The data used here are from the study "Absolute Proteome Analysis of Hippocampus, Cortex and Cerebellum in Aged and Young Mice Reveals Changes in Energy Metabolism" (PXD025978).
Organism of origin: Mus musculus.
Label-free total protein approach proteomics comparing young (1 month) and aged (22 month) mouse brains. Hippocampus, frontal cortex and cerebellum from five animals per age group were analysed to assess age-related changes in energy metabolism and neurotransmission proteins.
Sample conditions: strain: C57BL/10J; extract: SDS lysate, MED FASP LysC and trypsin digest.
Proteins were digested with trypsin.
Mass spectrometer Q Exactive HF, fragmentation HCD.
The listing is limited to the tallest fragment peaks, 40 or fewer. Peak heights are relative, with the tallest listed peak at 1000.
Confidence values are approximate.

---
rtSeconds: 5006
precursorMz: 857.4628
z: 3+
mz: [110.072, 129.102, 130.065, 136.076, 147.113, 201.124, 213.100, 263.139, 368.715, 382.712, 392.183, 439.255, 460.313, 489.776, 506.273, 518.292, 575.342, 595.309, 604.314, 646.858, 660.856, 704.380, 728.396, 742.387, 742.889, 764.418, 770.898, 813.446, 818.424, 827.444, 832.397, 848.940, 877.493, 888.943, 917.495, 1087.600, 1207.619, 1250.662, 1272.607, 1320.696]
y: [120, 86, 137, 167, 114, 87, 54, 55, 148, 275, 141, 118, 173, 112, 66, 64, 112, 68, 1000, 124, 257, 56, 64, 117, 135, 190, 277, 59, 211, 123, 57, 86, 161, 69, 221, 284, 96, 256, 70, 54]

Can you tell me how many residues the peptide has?
24 amino acid residues.

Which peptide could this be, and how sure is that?
NLRVGSHITGGDIYGIVNEN[Deamidated]SLIK
Chance of being right: 98%
Could also be: none close

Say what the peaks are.
* 110.07 = imm H
* 129.10 = y1-H2O+
* 136.08 = imm Y
* 147.11 = y1+
* 201.12 = int SL
* 382.71 = b7++
* 392.18 = int DIY
* 439.26 = b8++
* 460.31 = y4+
* 489.78 = b9++
* 518.29 = b10++
* 575.34 = y5+
* 595.31 = b12-H2O++
* 604.31 = b12++
* 660.86 = b13++
* 704.38 = y6+
* 742.39 = b14++
* 742.89 = b14++ isotope
* 764.42 = b7+
* 770.90 = b15++
* 818.42 = y7+
* 827.44 = b16++
* 917.50 = y8+
* 1087.60 = y10+
* 1207.62 = b12+
* 1250.66 = y11+
* 1320.70 = b13+

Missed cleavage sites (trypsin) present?
Yes: after R3 (1 in all).

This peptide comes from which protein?
V-type proton ATPase catalytic subunit A (Atp6v1a, P50516), residues 140 to 163.

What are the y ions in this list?
y1, y4, y5, y6, y7, y8, y10 and y11.